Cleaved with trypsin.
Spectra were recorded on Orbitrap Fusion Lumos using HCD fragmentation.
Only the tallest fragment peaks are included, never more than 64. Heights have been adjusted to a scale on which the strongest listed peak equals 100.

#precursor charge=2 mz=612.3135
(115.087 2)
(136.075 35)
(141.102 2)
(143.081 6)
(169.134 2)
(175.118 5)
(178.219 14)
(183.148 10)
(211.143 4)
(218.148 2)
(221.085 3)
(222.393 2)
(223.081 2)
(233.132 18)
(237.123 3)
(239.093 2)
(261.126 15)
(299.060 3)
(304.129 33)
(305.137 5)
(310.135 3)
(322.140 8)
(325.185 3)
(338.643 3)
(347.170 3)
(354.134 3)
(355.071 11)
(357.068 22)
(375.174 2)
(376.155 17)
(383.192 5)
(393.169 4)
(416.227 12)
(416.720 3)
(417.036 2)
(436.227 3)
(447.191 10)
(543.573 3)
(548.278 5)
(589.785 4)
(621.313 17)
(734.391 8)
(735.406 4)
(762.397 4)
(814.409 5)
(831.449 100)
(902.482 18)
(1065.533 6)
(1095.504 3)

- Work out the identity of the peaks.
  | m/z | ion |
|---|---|
| 175.118 | y1 |
| 436.227 | y3 |
| 621.313 | y5 |
| 734.391 | y6 |
| 831.449 | y7 |
| 416.227 | y7²⁺ |
| 902.482 | y8 |
| 1065.533 | y9 |
| 322.140 | b3 |
| 393.169 | b4 |
| 814.409 | y7-NH3 |
| 304.129 | b3-H2O |
| 375.174 | b4-H2O |
| 183.148 | internal PI-CO |
| 211.143 | internal PI |
| 325.185 | internal PIN |
| 136.075 | immonium Y |

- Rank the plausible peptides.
  GTYAPINAFNR
Confidence: 99%